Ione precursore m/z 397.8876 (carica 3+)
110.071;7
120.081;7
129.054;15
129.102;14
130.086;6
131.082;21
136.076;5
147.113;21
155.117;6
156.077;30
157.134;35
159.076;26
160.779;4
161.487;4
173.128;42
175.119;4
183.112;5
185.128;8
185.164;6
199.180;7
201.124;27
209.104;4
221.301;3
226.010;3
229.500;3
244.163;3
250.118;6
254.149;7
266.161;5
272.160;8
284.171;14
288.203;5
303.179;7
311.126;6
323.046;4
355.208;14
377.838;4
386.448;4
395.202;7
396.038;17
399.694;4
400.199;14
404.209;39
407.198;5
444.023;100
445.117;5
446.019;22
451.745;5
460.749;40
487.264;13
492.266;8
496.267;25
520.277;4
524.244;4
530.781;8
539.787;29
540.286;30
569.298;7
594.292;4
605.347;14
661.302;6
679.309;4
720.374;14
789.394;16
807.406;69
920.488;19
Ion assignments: 110.071 -> Imm-H; 129.102 -> y(1)-H2O+; 130.086 -> y(1)-NH3+; 131.082 -> SA-CO internal; 147.113 -> y(1)+; 157.134 -> AL-CO internal; 159.076 -> SA internal; 173.128 -> a(2)+; 183.112 -> b(2)-H2O+; 185.128 -> AL internal; 201.124 -> b(2)+; 209.104 -> HA internal; 244.163 -> a(3)+; 254.149 -> b(3)-H2O+; 266.161 -> y(2)-H2O+; 272.160 -> b(3)+; 284.171 -> y(2)+; 303.179 -> y(5)++; 355.208 -> y(3)+; 395.202 -> y(7)-H2O++; 404.209 -> y(7)++; 451.745 -> y(8)-H2O++; 460.749 -> y(8)++; 487.264 -> y(9)-H2O++; 492.266 -> y(4)+; 496.267 -> y(9)++; 530.781 -> y(10)-H2O++; 539.787 -> y(10)++; 540.286 -> y(10)++ 13C; 569.298 -> b(6)-H2O+; 605.347 -> y(5)+; 720.374 -> y(6)+; 789.394 -> y(7)-H2O+; 807.406 -> y(7)+; 920.488 -> y(8)+
Best hit: LSALSDLHAHK
Confidence in the match: very high, 99%
PTMs: none
Formula: C52H86N16O16
Calculated mass: 1190.6408 Da
Mass error: +0.2 ppm
Intensity explained: 66%
Backbone bonds with an ion: 10 of 10
From protein: Hemoglobin subunit alpha (HBA1, P69905)
Residues: 81-91
Protein's organism: Homo sapiens
Observed mass: 1190.641 Da
Specificity: one end was not made by the enzyme
Residues the ladder does not order: none

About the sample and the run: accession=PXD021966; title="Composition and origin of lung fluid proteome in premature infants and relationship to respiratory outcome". Organism: Homo sapiens. The sample: material: tracheal aspirate; clinical group: intubated premature infant with lung injury. Enzymatic digestion was performed using trypsin. Acquisition: HCD on Q Exactive.